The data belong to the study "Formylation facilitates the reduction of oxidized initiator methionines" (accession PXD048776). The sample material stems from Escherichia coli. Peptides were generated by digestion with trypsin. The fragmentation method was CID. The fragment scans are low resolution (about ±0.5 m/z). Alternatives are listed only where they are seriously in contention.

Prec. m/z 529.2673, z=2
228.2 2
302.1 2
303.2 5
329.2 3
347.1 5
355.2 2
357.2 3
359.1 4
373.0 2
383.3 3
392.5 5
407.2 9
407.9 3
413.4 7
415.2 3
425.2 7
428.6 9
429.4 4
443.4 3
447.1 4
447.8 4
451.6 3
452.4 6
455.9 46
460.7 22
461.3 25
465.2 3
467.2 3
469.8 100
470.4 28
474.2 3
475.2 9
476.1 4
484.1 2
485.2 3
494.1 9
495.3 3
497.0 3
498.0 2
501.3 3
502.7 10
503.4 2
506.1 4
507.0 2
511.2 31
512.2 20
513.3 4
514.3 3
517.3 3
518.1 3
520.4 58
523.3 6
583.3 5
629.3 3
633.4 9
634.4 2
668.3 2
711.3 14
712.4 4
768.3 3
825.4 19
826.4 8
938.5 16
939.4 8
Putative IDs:
* SHTVSAQGGIT: 99%
Calculated mass: 1056.5200 Da | Explained intensity: 48% | Taxon: Escherichia coli | Cleavage: one end was not made by the enzyme | Order not fixed by the main ion series: S1-V4, S5-A6
Explained peaks:
228.2 2 unassigned
302.1 2 unassigned
303.2 5 unassigned
329.2 3 y4-H2O
347.1 5 y4
355.2 2 unassigned
357.2 3 unassigned
359.1 4 unassigned
373.0 2 unassigned
383.3 3 unassigned
392.5 5 unassigned
407.2 9 b4-H2O
407.9 3 unassigned
413.4 7 unassigned
415.2 3 unassigned
425.2 7 b4
428.6 9 unassigned
429.4 4 unassigned
443.4 3 unassigned
447.1 4 unassigned
447.8 4 unassigned
451.6 3 unassigned
452.4 6 unassigned
455.9 46 unassigned
460.7 22 unassigned
461.3 25 unassigned
465.2 3 unassigned
467.2 3 unassigned
469.8 100 b10 2+
470.4 28 unassigned
474.2 3 unassigned
475.2 9 y5
476.1 4 unassigned
484.1 2 unassigned
485.2 3 unassigned
494.1 9 b5-H2O
495.3 3 b5-H2O isotope
497.0 3 unassigned
498.0 2 unassigned
501.3 3 unassigned
502.7 10 unassigned
503.4 2 unassigned
506.1 4 unassigned
507.0 2 unassigned
511.2 31 unassigned
512.2 20 unassigned
513.3 4 unassigned
514.3 3 unassigned
517.3 3 unassigned
518.1 3 unassigned
520.4 58 prec-H2O 2+
523.3 6 unassigned
583.3 5 b6
629.3 3 unassigned
633.4 9 y7
634.4 2 y7 isotope
668.3 2 unassigned
711.3 14 b7
712.4 4 b7 isotope
768.3 3 b8
825.4 19 b9
826.4 8 b9 isotope
938.5 16 b10
939.4 8 b10 isotope